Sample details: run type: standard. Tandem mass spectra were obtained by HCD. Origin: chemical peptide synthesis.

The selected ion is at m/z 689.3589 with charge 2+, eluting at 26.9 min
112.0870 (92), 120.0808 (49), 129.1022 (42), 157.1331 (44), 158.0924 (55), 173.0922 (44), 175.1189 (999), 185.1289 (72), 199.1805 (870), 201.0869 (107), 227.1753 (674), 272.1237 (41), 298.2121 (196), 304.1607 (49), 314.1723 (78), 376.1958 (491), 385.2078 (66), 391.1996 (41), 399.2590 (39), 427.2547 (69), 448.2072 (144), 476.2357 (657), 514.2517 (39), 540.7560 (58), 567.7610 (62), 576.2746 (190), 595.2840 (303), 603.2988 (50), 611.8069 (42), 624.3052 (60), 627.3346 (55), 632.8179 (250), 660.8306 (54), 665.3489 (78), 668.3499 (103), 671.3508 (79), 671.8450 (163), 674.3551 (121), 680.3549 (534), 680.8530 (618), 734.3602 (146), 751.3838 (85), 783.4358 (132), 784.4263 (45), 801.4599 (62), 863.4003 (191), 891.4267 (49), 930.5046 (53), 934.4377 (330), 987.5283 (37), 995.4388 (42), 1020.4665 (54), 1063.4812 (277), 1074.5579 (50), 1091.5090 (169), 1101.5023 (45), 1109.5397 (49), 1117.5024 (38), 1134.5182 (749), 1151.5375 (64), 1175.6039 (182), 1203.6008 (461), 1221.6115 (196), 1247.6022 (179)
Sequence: ILAEAERFGSER
Match confidence: confident
Not ruled out: none
Mods: none
Chemical formula: C59H96N18O20
Monoisotopic mass: 1376.7048 Da
Bond coverage: 10 of 11
Residues whose order the peaks leave open: A5-E6
Assignments: immonium R-NH3 = 112.0870, immonium F = 120.0808, int LA-CO = 157.1331, y1-NH3+ = 158.0924, int AE-CO = 173.0922, y1+ = 175.1189, int LA = 185.1289, a2+ = 199.1805, int AE = 201.0869, b2+ = 227.1753, int AEA = 272.1237, b3+ = 298.2121, y2+ = 304.1607, int LAE = 314.1723, y6++ = 376.1958, int LAEA = 385.2078, a4+ = 399.2590, b4+ = 427.2547, y8++ = 476.2357, y9++ = 540.7560, y10-NH3++ = 567.7610, y10++ = 576.2746, y5+ = 595.2840, y11-NH3++ = 624.3052, b6+ = 627.3346, y11++ = 632.8179, precursor-H2O++ = 680.3549, precursor-NH3++ = 680.8530, y6-NH3+ = 734.3602, y6+ = 751.3838, b7+ = 783.4358, y7-NH3+ = 863.4003, b8+ = 930.5046, y8-NH3+ = 934.4377, b9+ = 987.5283, y9-NH3+ = 1063.4812, b10+ = 1074.5579, y10-NH3+ = 1134.5182, y10+ = 1151.5375, a11+ = 1175.6039, b11+ = 1203.6008, y11-NH3+ = 1247.6022